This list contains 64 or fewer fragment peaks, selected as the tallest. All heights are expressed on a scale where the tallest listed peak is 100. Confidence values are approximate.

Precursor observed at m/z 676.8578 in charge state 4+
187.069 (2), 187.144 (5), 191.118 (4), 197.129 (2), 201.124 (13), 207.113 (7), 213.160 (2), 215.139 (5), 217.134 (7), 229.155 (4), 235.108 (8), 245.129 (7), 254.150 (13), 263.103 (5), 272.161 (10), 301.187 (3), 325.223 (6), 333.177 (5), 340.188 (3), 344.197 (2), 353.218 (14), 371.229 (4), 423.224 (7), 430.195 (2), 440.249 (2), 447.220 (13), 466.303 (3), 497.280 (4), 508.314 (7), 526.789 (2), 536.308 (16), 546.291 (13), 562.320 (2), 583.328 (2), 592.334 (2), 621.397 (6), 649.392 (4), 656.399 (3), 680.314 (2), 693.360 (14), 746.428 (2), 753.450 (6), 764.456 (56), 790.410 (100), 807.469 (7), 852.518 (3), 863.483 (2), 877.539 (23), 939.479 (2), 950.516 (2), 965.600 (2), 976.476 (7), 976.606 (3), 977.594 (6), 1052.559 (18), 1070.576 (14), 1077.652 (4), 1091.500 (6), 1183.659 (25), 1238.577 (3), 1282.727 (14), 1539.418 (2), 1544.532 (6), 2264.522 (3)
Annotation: y3+ at 333.177; y4+ at 447.220; y5+ at 546.291; y6+ at 693.360; y7+ at 790.410; y9+ at 976.476; y10+ at 1091.500; y11+ at 1238.577; b2+ at 215.139; b10+ at 1070.576; b11+ at 1183.659; b11++ at 592.334; b12+ at 1282.727; b15++ at 807.469; y4-NH3+ at 430.195; b2-H2O+ at 197.129; b10-H2O+ at 1052.559; b10-H2O++ at 526.789; b11-H2O++ at 583.328; a2+ at 187.144; internal-LS at 201.124; internal-LV at 213.160; internal-PF-CO at 217.134; internal-FD-CO at 235.108; internal-PF at 245.129; internal-FD at 263.103; internal-PVK at 325.223; internal-PFV at 344.197; internal-PVKD at 440.249
What it could be:
1. ITSEPVKDLSLVLAFDGEPFVNGEK [confident]
Modified residues: none | Formula: C123H194N28O40 | Calculated monoisotopic mass: 2703.4007 Da | Explained intensity: 56% | Backbone bonds with an ion: 12 of 24

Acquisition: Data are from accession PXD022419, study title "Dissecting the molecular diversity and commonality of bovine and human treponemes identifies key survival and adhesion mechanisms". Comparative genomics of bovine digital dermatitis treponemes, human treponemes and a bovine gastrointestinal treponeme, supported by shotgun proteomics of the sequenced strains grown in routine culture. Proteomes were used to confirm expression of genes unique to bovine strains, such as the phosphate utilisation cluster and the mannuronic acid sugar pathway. Experimental condition: organism: Treponema phagedenis; material: cell pellet. The protease used was trypsin. For these measurements the instrument was Q Exactive.